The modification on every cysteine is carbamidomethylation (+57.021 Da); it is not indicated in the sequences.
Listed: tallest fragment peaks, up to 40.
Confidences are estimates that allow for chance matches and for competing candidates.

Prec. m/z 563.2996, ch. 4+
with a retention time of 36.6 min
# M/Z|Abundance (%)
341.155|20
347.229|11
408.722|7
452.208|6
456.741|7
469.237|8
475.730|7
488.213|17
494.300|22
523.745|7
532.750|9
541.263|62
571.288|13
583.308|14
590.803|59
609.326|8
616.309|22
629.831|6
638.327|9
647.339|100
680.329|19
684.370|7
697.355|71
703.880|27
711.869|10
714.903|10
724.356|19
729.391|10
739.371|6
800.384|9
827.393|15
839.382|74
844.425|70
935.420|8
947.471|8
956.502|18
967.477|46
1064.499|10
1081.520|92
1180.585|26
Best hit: DLKPENFLLVNKDDDFSLK
Reliability: 99%
Formula: C102H160N24O33 | Calculated mass: 2249.1580 Da | Error: +5.0 ppm | Matched intensity: 82% | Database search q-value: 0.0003 | Neutral mass: 2249.169 Da | Order not fixed by the main ion series: D1-K3, P4-E5, S17-K19
Assignments:
347.229 y3
494.300 y4
609.326 y5
724.356 y6
839.382 y7
967.477 y8
1081.520 y9
541.263 y9 2+
1180.585 y10
590.803 y10 2+
647.339 y11 2+
703.880 y12 2+
947.471 y16 2+
583.308 b5
697.355 b6
844.425 b7
475.730 y8-NH3 2+
1064.499 y9-NH3
532.750 y9-NH3 2+
638.327 y11-H2O 2+
680.329 b6-NH3
827.393 b7-NH3
488.213 int PENF

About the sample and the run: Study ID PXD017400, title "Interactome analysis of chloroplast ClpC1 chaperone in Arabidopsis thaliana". The sample is from Arabidopsis thaliana. Sample conditions: material: rosette leaf, StrepTactin affinity eluate. Protein cleavage by trypsin. Measurements were performed with Q Exactive as the instrument.